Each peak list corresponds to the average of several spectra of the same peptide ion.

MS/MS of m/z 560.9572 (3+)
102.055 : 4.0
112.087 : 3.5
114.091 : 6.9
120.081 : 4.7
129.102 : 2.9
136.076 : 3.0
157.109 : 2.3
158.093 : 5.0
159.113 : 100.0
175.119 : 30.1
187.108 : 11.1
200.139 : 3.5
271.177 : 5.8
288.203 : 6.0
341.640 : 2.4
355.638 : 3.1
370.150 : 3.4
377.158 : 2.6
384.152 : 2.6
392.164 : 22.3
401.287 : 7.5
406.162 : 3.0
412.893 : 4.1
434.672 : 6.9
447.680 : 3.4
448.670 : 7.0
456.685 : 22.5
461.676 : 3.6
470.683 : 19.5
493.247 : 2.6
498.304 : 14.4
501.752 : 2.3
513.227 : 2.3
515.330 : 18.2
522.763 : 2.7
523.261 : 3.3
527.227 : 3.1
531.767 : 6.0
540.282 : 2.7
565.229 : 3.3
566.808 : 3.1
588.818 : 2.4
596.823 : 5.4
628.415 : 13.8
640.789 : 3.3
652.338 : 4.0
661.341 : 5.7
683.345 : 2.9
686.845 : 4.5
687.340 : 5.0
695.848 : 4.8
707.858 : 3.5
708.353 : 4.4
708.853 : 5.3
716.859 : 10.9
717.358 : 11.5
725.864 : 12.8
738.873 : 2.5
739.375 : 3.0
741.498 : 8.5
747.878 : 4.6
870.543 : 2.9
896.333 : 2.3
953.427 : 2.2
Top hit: SVEELNTELLNLLR + a potassium ion in place of a proton (+37.956 Da) (site open)
Posterior probability: 99%
Protein: Large ribosomal subunit protein uL29 (rpmC, P0A7M6)
Taxon: Escherichia coli
Labelled peaks:
102.055 : 4.0 imm. E
112.087 : 3.5 imm. R-17
114.091 : 6.9 ?
120.081 : 4.7 ?
129.102 : 2.9 ?
136.076 : 3.0 ?
157.109 : 2.3 y(1)-18
158.093 : 5.0 y(1)-17
159.113 : 100.0 a(2)
175.119 : 30.1 y(1)
187.108 : 11.1 b(2)
200.139 : 3.5 ?
271.177 : 5.8 y(2)-17
288.203 : 6.0 y(2)
341.640 : 2.4 ?
355.638 : 3.1 ?
370.150 : 3.4 ?
377.158 : 2.6 ?
384.152 : 2.6 ?
392.164 : 22.3 ?
401.287 : 7.5 y(3)
406.162 : 3.0 ?
412.893 : 4.1 ?
434.672 : 6.9 ?
447.680 : 3.4 ?
448.670 : 7.0 ?
456.685 : 22.5 ?
461.676 : 3.6 ?
470.683 : 19.5 ?
493.247 : 2.6 ?
498.304 : 14.4 y(4)-17
501.752 : 2.3 ?
513.227 : 2.3 ?
515.330 : 18.2 y(4)
522.763 : 2.7 ?
523.261 : 3.3 ?
527.227 : 3.1 ?
531.767 : 6.0 ?
540.282 : 2.7 ?
565.229 : 3.3 ?
566.808 : 3.1 ?
588.818 : 2.4 ?
596.823 : 5.4 ?
628.415 : 13.8 y(5)
640.789 : 3.3 ?
652.338 : 4.0 ?
661.341 : 5.7 ?
683.345 : 2.9 ?
686.845 : 4.5 ?
687.340 : 5.0 ?
695.848 : 4.8 ?
707.858 : 3.5 ?
708.353 : 4.4 ?
708.853 : 5.3 ?
716.859 : 10.9 ?
717.358 : 11.5 ?
725.864 : 12.8 ?
738.873 : 2.5 y(12)-18^2
739.375 : 3.0 y(12)-17^2
741.498 : 8.5 y(6)
747.878 : 4.6 y(12)^2
870.543 : 2.9 y(7)
896.333 : 2.3 ?
953.427 : 2.2 ?

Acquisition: Source species: Escherichia coli. Frag. method: HCD.